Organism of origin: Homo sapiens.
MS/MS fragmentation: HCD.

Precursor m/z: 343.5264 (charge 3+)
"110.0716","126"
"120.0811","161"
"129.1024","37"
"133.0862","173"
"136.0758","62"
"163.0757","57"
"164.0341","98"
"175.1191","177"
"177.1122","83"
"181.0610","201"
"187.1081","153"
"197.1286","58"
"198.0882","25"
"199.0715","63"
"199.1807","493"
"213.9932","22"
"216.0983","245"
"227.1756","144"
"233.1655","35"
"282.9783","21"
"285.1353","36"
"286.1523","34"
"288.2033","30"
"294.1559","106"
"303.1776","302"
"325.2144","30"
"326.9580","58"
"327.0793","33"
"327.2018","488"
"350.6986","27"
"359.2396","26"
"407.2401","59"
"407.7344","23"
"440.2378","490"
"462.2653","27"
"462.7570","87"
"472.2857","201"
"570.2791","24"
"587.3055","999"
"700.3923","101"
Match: SQLIFHQR [secure]
Elemental formula: C46H73N15O12
Explained intensity: 66%
Peak annotations: [(110.0716, "imm H"), (120.0811, "imm F"), (175.1191, "y1"), (198.0882, "b2-H2O"), (199.0715, "b2-NH3"), (199.1807, "int LI-CO"), (216.0983, "b2"), (227.1756, "int LI"), (285.1353, "int FH"), (286.1523, "y2-NH3"), (294.1559, "y4^2"), (303.1776, "y2"), (350.6986, "y5^2"), (407.2401, "y6^2"), (440.2378, "y3"), (462.7570, "y7-NH3^2"), (570.2791, "y4-NH3"), (587.3055, "y4"), (700.3923, "y5")]